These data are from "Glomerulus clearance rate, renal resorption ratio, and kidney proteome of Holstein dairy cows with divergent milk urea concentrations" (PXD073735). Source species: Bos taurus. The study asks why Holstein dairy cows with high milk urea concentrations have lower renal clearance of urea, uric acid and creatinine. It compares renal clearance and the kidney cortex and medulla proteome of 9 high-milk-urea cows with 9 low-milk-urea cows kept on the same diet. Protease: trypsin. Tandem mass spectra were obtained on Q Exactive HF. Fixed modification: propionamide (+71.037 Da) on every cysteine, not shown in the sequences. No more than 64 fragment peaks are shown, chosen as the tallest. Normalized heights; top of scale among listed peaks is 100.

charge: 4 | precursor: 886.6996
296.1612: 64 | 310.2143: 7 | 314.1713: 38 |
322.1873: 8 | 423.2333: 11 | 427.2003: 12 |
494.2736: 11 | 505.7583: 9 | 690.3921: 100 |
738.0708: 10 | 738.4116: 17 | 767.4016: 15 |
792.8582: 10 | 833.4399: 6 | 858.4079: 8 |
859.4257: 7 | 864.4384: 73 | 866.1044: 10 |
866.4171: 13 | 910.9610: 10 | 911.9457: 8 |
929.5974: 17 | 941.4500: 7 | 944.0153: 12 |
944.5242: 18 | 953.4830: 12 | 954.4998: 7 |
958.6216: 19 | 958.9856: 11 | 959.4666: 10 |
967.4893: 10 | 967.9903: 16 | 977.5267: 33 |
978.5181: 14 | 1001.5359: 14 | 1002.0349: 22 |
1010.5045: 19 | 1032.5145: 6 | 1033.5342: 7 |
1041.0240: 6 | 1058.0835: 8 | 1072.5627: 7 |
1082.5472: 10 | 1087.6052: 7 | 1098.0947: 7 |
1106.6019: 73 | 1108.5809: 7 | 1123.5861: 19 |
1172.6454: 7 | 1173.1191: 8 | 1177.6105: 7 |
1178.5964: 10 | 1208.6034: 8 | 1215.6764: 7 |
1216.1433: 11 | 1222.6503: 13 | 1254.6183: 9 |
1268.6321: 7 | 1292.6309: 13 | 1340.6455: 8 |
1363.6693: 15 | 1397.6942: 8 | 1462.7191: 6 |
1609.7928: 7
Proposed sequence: VHTASTGLWGLVNNAGQNIFVADAELCPVATFR isolated at M+1 (tentative, 60%); or VHTASTGLWGLVNN[Deamidated]AGQNIFVADAELCPVATFR (speculative, 10%); or VHTASTGLWGLVN[Deamidated]NAGQNIFVADAELCPVATFR (speculative, 5%); or VHTASTGLWGLVNNAGQN[Deamidated]IFVADAELCPVATFR (speculative, 5%)
Protein: 11-beta-hydroxysteroid dehydrogenase type 2 (HSD11B2, F1N3U0)
Location: 154-186
Neutral mass: 3542.769 Da (M+1 peak)
Fragment matches for the first candidate: 322.1873 is y2, 423.2333 is y3, 494.2736 is y4, 690.3921 is y6, 864.4384 is y7, 977.5267 is y8, 1177.6105 is y10, 1292.6309 is y11, 1363.6693 is y12, 1462.7191 is y13, 1609.7928 is y14, 767.4016 is b8, 953.4830 is b9, 1010.5045 is b10, 505.7583 is b10++, 1123.5861 is b11, 1222.6503 is b12, 910.9610 is b18++, 967.4893 is b19++, 1041.0240 is b20++, 958.9856 is b19-NH3++, 1032.5145 is b20-NH3++, 296.1612 is int(AEL-H2O), 314.1713 is int(AEL), 967.9903 is b19++ isotope